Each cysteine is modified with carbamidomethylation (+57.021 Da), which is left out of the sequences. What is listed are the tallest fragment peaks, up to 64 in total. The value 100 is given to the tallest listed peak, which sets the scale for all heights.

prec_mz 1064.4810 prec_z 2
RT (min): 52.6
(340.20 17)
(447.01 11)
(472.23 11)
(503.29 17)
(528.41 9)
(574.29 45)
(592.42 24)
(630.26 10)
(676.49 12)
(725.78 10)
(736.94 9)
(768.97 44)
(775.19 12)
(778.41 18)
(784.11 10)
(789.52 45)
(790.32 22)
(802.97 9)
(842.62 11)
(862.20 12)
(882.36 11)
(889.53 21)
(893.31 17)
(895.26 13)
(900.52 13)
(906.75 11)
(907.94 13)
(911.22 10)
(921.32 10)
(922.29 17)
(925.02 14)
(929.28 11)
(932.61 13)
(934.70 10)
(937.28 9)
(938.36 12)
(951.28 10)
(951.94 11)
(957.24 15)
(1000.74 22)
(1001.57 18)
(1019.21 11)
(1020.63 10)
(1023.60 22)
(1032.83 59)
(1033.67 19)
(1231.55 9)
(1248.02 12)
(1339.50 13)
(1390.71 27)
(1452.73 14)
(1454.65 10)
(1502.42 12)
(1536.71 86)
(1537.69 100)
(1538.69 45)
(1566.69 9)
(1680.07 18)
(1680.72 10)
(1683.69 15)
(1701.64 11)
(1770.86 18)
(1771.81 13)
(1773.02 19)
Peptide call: SGAAASM(ox)PGM(ox)MDTVLNLGMNK
Confidence: more likely than not
Other candidates: SGAAASM(ox)PGMM(ox)DTVLNLGMNK, less likely
The site of the modification is ambiguous.
Species: Trypanosoma cruzi
What each peak is (first sequence): b5-H2O (340.20), b7-H2O (574.29), b7 (592.42), y6 (676.49), y14++ (768.97), y7 (789.52), y15++ (842.62), b10 (893.31), y18++ (957.24), b14 (1339.50), b15 (1452.73), y14 (1536.71), y14 13C (1537.69), b16 (1566.69), y15 (1683.69), y16 (1770.86), y16 13C (1771.81)

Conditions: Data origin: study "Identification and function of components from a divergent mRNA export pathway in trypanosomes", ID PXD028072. Sample from Trypanosoma cruzi Dm28c. The sample: strain: Dm28c; genotype: wild type. enzyme=trypsin. What were the spectra measured on? LTQ Orbitrap XL ETD. MS2 resolution: low (0.5 m/z tolerance).